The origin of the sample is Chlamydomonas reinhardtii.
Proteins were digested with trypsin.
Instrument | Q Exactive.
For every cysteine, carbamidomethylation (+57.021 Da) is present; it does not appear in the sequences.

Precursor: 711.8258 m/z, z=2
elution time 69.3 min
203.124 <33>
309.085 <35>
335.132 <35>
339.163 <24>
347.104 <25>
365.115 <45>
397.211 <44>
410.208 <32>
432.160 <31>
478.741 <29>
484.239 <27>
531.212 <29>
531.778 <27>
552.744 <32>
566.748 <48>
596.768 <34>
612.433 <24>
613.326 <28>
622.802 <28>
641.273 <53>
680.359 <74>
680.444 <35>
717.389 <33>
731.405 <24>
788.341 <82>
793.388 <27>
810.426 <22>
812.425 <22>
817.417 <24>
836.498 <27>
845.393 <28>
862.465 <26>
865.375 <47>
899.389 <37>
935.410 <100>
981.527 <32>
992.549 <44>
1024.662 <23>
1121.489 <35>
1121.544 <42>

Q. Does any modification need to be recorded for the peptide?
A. Modifications to report: none.

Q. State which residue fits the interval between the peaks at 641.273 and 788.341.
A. Gap: 147.068 | Match: phenylalanine (F) | Residue mass: 147.068

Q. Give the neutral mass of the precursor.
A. 1421.637 Da = 2 × (m/z − 1.00728).

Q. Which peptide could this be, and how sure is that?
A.
1. VMAWFFDEYSK, probability 0.99

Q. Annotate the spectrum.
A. 935.410 = y7 | 788.341 = y6 | 641.273 = y5 | 397.211 = y3 | 1121.489 = y8 | 596.768 = y9 2+ | 203.124 = a2